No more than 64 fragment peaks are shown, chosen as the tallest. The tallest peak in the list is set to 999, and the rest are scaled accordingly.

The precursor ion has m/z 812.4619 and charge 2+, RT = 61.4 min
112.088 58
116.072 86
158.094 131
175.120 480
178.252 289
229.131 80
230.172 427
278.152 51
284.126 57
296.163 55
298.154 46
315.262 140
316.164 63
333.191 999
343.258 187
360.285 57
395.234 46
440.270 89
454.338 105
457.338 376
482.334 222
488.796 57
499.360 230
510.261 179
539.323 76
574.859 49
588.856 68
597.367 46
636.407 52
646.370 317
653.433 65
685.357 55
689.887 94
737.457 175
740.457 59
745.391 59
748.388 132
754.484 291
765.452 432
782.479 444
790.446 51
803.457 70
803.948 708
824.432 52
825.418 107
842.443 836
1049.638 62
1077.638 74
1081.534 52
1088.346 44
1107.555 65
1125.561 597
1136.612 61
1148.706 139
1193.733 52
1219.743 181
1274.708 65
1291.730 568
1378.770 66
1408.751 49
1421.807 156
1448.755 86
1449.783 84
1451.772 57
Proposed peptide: [+229.1629]-LRPGEPPTVDSAR (confidence 0.99)
PTMs: a TMT 6/10/11-plex tag on the N-terminus; Formula: C67[13C]4H119N20[15N]O22; Error: +9.2 ppm; Explained intensity: 78%; Bonds covered: 11 of 12; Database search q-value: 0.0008; Neutral mass: 1622.909 Da; Order not shown by the fragments: P3-G4
Fragment assignments: 112.09: imm R-NH3, 158.09: y1-NH3, 175.12: y1, 229.13: y2-NH3, 230.17: intact tag, 278.15: int PPT-H2O, 284.13: int PGE, 296.16: int PPT, 315.26: a1, 316.16: y3-NH3, 333.19: y3, 343.26: b1, 395.23: int PPTV, 440.27: b6 2+, 482.33: b2-NH3, 488.80: b7 2+, 499.36: b2, 510.26: int PPTVD, 539.32: b8 2+, 588.86: b9 2+, 636.41: b4-NH3, 646.37: b10 2+, 653.43: b4, 689.89: b11 2+, 745.39: y7, 754.48: a5, 765.45: b5-NH3, 782.48: b5, 803.46: precursor-H2O 2+, 803.95: precursor-NH3 2+, 824.43: y8-H2O, 825.42: y8-NH3, 842.44: y8, 1049.64: a8, 1077.64: b8, 1107.56: y11-H2O, 1125.56: y11, 1274.71: b10-NH3, 1291.73: b10, 1378.77: b11

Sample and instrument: The specimen is from Desulfitobacterium hafniense DCB-2. The sample: strain: DCB-2; material: cells; extract: OFF-Gel peptide fraction; fraction: 06. Cleaved with trypsin. Instrument: Orbitrap Fusion Lumos (fragmentation by HCD).